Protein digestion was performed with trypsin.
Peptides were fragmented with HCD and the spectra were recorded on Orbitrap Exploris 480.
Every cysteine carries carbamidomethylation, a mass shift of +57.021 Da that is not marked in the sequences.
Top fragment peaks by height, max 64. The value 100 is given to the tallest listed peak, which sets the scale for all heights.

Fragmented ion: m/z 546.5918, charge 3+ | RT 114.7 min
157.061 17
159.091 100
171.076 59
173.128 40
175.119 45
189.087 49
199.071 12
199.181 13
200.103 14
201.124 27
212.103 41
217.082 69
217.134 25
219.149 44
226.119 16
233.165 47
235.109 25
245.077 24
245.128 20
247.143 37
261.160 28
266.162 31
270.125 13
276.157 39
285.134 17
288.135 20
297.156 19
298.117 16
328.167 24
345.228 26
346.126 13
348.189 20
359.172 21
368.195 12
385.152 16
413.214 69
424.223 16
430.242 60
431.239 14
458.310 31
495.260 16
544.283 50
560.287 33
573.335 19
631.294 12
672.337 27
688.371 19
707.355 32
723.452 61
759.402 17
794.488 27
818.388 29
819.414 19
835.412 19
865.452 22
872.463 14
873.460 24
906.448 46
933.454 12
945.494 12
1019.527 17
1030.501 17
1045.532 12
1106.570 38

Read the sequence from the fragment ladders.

Taking the precursor at m/z 546.5918 with its charge of 3+, we get a neutral mass of 1636.754 Da.

y series, read from the C-terminus, starting from water plus a proton (19.018):
y2 276.157: +257.139 = a gap (could be E + K, or R + T, in either order)
y3 413.214: +137.057 = H
y4 560.287: +147.073 = F
y5 707.355: +147.068 = F
y6 835.412: +128.057 = Q
y7 906.448: +71.036 = A
y8 1019.527: +113.079 = L/I
y9 1106.570: +87.043 = S
Step from the last y ion to MH+: 531.19 = unidentified residues

b series, read from the N-terminus, starting from a proton (1.007):
b2 217.082: +216.075 = a gap (could be D + T, or E + S, in either order)
b3 346.126: +129.044 = E

Between the cleavages of b 346.126 and y 1106.570, by the precursor mass: 186.07 = W

These singly charged ions give only part of the sequence: <gap 216.075>EWSLAQFFH<gap 257.139>. Leu and Ile weigh the same, so both are written L.

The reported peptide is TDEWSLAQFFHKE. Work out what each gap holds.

216.075 Da is TD, whose residues add up to 216.075.
257.139 Da is KE, whose residues add up to 257.138.
Whole peptide: calculated 1636.752 Da, measured 1636.754.

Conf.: 99%
Assigned peaks:
276.157 → y2+
413.214 → y3+
560.287 → y4+
707.355 → y5+
835.412 → y6+
906.448 → y7+
1019.527 → y8+
1106.570 → y9+
217.082 → b2+
346.126 → b3+
818.388 → y6-NH3+
199.071 → b2-H2O+
189.087 → a2+
159.091 → immonium W
Apparently also in the isolation window: FLYALPNFQNPTGR, charge 3, m/z 546.62; its peaks: y1+ 175.119, b2+ 261.160, b3+ 424.223, y4+ 430.242, b4+ 495.260, y5+ 544.283, y7+ 819.414, y8+ 933.454